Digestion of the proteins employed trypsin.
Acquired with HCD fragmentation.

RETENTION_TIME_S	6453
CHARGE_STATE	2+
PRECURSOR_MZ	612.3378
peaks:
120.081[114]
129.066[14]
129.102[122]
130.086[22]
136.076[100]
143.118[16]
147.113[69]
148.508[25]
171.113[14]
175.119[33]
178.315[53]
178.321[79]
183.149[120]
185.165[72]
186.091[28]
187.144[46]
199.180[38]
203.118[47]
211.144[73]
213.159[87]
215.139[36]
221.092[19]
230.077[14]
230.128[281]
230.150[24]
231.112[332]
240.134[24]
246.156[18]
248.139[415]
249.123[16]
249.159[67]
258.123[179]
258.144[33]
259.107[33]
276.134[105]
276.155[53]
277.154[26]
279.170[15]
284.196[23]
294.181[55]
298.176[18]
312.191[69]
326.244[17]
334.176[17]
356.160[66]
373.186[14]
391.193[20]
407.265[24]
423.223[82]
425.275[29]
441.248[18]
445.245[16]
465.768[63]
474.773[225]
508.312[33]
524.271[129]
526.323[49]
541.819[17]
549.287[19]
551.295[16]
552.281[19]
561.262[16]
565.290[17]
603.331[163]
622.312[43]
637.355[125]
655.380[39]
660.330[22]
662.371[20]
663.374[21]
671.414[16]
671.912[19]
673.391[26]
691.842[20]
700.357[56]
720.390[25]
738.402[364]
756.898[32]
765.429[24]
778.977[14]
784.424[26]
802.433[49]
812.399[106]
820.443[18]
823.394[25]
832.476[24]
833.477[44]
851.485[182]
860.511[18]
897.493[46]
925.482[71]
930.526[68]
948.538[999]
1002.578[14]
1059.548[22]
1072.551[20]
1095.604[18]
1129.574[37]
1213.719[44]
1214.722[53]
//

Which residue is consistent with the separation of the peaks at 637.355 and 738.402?
Here the gap is 101.047, a match for threonine (T) with its residue mass of 101.048.

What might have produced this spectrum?
QFPLTLTFEK, 0.99

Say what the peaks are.
mz,ion
248.14,a2
738.40,y6
231.11,int TF-18
474.77,y8^2
851.49,y7
258.12,b2-18
603.33,precursor-18^2
524.27,y4
637.36,y5
129.10,y1-18
183.15,int PL-28
120.08,F immonium
276.13,b2
423.22,y3
211.14,int PL
147.11,y1
312.19,int PLT
356.16,b3-17
465.77,y8-18^2
294.18,int PLT-18
276.16,y2
526.32,int PLTLT
187.14,int LT-28
833.48,y7-18
215.14,int LT
258.14,y2-18
259.11,b2-17
425.28,int PLTL
673.39,int PLTLTF
784.42,b7-17
720.39,y6-18
1059.55,b9-18
130.09,y1-17
1095.60,y9
249.12,int TF
373.19,b3

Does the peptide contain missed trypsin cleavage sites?
No site was missed.

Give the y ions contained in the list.
y1, y2, y3, y4, y5, y6, y7, y8 and y9.